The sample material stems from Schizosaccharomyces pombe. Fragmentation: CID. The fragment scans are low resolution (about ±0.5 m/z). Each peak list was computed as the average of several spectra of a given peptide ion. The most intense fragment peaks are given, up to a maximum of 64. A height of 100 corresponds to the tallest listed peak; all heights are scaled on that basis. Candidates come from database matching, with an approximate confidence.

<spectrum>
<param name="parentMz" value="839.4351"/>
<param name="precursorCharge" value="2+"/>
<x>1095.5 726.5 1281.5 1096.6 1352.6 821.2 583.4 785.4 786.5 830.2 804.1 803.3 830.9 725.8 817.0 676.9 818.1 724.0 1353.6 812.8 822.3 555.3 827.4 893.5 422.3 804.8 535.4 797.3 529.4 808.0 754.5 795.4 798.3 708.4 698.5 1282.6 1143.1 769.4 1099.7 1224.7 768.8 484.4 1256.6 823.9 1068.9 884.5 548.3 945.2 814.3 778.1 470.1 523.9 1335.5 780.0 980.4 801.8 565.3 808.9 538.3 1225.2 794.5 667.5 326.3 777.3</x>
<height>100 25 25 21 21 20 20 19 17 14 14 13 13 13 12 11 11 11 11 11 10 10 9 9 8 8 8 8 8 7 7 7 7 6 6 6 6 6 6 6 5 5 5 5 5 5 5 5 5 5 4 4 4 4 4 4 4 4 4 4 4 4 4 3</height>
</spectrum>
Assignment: ILVAGEPNVSYIC(+57.02)SR - 99%
Elemental formula: C73H120N20O23S
Monoisotopic mass: 1676.8556 Da
Bonds covered: 9 of 14
Species: Schizosaccharomyces pombe
Order not fixed by the main ion series: P7-N8, S10-Y11, C13-R15
Fragment matches: 1095.5 = y(9)+; 726.5 = y(13)++; 1281.5 = y(11)+; 1096.6 = y(9)+ 13C; 1352.6 = y(12)+; 583.4 = b(6)+; 785.4 = y(6)+; 830.2 = p-H2O++; 676.9 = y(12)++; 1353.6 = y(12)+ 13C; 555.3 = a(6)+; 893.5 = b(9)+; 422.3 = y(3)+; 535.4 = y(4)+; 1282.6 = y(11)+ 13C; 1224.7 = y(10)+; 1256.6 = b(12)+; 884.5 = y(7)+; 548.3 = y(9)++; 1335.5 = y(12)-NH3+; 565.3 = b(6)-H2O+; 794.5 = b(8)+; 326.3 = b(3)+